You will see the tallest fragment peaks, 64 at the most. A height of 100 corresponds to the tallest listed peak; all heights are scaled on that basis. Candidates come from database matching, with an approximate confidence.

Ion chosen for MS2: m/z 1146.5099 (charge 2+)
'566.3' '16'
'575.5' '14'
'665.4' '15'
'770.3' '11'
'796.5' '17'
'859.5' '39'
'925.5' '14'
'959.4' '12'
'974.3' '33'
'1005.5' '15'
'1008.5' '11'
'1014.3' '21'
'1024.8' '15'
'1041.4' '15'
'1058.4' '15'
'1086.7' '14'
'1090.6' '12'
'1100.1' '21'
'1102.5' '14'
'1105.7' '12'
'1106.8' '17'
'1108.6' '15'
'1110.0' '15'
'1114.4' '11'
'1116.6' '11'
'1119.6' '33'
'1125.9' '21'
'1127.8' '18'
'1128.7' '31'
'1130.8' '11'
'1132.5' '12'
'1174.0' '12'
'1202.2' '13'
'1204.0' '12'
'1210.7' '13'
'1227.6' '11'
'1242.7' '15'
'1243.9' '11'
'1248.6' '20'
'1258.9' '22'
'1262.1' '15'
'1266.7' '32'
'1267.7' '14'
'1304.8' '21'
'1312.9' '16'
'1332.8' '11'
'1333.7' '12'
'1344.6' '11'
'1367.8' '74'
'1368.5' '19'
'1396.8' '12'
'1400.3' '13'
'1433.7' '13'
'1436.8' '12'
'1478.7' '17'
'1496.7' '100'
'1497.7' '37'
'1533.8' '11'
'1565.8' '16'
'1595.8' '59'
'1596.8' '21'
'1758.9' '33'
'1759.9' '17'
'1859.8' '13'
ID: IN[Deamidated]GFTYVETEYDYYTGEVK
Conf.: 95%
Also possible: none found
Molecular formula: C106H146N20O37 | Monoisotopic mass: 2291.0158 Da | Precursor mass error: -4.6 ppm | Bonds covered: 7 of 18 | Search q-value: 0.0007 | Source protein: GGGtGRT protein (SAMN02745229_00013, A0A1M5PJP1) | Protein positions: 167-185 | Neutral mass: 2291.005 Da | Order taken from the database: I1-F4, E10-D12, Y13-K19
Explained peaks: y7 = 859.5 | y10 = 1266.7 | y11 = 1367.8 | y12 = 1496.7 | y13 = 1595.8 | y14 = 1758.9 | y15 = 1859.8 | b7 = 796.5 | b8 = 925.5 | b12 = 1433.7 | y12-H2O = 1478.7 | b9-H2O = 1008.5 | y10 M+1 = 1267.7 | y12 M+1 = 1497.7

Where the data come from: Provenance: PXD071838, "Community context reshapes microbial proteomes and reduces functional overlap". Seven gut bacterial species were grown in YCFA medium with wheat straw fiber or fructose as single cultures, pairwise cultures and four-member consortia to test how community partners reshape each species' proteome. Cell pellets and culture supernatants were profiled by GeLC-MS/MS or fractionated shotgun proteomics. Proteins were digested with trypsin. Fragment ions were generated by CID. Expect fragment mass errors of up to 0.5 m/z.